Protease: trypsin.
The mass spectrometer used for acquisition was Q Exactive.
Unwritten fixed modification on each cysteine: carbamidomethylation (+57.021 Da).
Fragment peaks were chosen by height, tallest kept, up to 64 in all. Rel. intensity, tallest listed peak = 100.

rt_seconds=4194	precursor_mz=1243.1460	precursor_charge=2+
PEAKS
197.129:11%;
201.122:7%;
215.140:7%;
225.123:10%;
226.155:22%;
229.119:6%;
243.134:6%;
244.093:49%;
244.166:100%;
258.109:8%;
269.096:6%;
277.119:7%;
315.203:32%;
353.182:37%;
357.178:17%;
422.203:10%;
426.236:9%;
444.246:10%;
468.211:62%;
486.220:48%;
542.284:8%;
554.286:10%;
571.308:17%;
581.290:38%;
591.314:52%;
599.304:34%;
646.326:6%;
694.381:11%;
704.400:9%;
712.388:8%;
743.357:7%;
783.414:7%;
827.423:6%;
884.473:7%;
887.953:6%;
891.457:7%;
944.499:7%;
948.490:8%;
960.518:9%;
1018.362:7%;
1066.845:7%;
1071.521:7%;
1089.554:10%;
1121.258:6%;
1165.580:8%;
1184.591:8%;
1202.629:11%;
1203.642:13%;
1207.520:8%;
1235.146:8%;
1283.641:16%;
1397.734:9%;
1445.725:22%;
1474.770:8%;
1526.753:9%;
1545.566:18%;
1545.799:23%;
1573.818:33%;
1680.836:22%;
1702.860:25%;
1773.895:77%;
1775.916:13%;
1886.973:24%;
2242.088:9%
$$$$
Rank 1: ELQDILAEKNELEQQIFEAPK (0.99)
Precursor mass error: +1.1 ppm
Intensity explained: 77%
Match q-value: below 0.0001
Source protein: Nucleic acid-binding protein (FUT82_13300, A0A0B7GRU6)
Position in protein: 12-32
Stretches of unproven order: E1-L2, Q3-D4, N10-E11, P20-K21
Peak annotations: y2 at 244.17; y15 at 1773.90; b4-H2O at 468.21; y5 at 591.31; internal QD at 244.09; b4 at 486.22; b5-H2O at 581.29; b3-H2O at 353.18; b5 at 599.30; y13 at 1573.82; y3 at 315.20; y14 at 1702.86; y16 at 1886.97; y12 at 1445.73; y2-H2O at 226.16; internal LQD at 357.18; a5 at 571.31; b11 at 1283.64; y10 isotope at 1203.64; y10 at 1202.63; b6-H2O at 694.38; y9 at 1089.55; y4 at 444.25; b2-H2O at 225.12; y4-H2O at 426.24; y8 at 960.52; y6 at 704.40; internal EQ at 258.11; b6 at 712.39; b7 at 783.41; internal DI-CO at 201.12; internal FE at 277.12; b15++ at 891.46; a2 at 215.14; b2 at 243.13; internal DI at 229.12; b14++ at 827.42